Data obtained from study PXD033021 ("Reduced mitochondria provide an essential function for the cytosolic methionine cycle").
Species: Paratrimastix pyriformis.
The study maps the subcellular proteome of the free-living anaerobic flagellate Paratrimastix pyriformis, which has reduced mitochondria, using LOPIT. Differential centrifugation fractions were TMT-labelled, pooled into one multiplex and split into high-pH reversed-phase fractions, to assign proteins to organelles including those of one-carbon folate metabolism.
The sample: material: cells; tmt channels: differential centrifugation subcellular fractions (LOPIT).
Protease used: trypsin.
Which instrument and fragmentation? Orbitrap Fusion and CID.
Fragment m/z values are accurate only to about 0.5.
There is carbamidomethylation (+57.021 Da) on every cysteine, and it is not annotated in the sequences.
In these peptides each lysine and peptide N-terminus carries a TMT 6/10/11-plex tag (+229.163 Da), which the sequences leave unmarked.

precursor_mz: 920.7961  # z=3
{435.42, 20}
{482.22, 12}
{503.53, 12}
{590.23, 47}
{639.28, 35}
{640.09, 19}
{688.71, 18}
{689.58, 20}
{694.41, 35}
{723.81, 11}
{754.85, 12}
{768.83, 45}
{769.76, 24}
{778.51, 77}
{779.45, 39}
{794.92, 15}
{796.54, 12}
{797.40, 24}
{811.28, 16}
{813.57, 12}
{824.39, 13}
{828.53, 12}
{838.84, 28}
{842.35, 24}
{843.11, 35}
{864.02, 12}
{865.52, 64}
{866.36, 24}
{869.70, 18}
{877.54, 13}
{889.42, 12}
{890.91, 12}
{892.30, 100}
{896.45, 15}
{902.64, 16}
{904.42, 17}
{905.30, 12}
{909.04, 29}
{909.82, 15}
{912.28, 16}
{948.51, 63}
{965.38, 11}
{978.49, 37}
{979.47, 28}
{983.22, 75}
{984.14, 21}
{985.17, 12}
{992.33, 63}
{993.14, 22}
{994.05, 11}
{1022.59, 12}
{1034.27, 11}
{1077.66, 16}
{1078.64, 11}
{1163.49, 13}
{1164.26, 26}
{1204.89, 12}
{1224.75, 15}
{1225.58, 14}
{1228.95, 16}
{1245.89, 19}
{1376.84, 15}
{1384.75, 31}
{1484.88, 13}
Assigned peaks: y3 435.42, b2 482.22, b9^2+ 590.23, b10^2+ 639.28, b4 694.41, b12^2+ 768.83, y6 778.51, y6 iso1 779.45, b13^2+ 842.35, y7 865.52, y7 iso1 866.36, b14^2+ 892.30, b15^2+ 948.51, y8 978.49, y8 iso1 979.47, b16-H2O^2+ 983.22, b16^2+ 992.33, y18^2+ 1034.27, y9 1077.66, y9 iso1 1078.64, b19^2+ 1163.49, y10 1224.75, y10 iso1 1225.58, b11 1376.84, y11 1384.75
Peptide candidates:
1) DHPDPSQGDVVCFVLSPVFYPR - 99%
Monoisotopic mass: 2759.3580 Da; Share of listed intensity explained: 59%; Bond coverage: 11 of 21; Source protein: Cilia- and flagella-associated protein 61 (PAPYR_197, A0ABQ8UVQ4); Location: 533-554; Precursor neutral mass: 2759.366 Da